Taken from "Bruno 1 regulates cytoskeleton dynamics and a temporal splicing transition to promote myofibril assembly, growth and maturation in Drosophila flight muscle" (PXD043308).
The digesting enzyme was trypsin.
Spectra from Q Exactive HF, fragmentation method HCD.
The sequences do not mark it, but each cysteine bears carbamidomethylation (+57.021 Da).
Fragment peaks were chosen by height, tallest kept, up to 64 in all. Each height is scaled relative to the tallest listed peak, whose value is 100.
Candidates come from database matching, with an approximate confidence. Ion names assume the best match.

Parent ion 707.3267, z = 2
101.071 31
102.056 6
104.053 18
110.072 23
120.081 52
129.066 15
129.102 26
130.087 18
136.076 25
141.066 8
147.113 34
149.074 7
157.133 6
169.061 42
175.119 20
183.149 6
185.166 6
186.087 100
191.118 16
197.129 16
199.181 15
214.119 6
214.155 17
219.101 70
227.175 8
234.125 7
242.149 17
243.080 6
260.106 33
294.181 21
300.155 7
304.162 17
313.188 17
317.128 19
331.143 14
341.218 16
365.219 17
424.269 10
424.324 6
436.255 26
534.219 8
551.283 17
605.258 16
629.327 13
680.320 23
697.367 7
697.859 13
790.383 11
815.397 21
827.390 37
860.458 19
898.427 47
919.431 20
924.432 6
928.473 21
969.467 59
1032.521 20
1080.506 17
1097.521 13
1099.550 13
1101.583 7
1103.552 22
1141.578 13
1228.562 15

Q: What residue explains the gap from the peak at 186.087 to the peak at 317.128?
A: The gap is 131.041, which matches methionine (M), residue mass 131.040.

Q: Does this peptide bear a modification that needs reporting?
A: No modifications to list.

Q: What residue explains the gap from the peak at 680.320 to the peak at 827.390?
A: A gap of 147.070 fits phenylalanine (F), residue mass 147.068.

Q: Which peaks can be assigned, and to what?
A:
101.071  imm(Q)
102.056  imm(E)
104.053  imm(M)
120.081  imm(F)
129.102  y1-H2O
130.087  y1-NH3
147.113  y1
169.061  b2-NH3
186.087  b2
260.106  int(QM)
294.181  y2
317.128  b3
331.143  int(MQA)
365.219  y3
436.255  y4
551.283  y5
680.320  y6
827.390  y7
898.427  y8
969.467  y9
1080.506  y10-NH3
1097.521  y10
1228.562  y11

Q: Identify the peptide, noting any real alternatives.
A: {"GQMQAAFEDAAFK": "99%"}

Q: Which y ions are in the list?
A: y1, y2, y3, y4, y5, y6, y7, y8, y9, y10 and y11.

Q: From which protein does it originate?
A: Putative peptidyl-prolyl cis-trans isomerase dodo (dod, P54353), residues 131 to 143.

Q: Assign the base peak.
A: m/z 186.087 is labelled b2, which refers to the first 2 residues (GQ), charge 1+.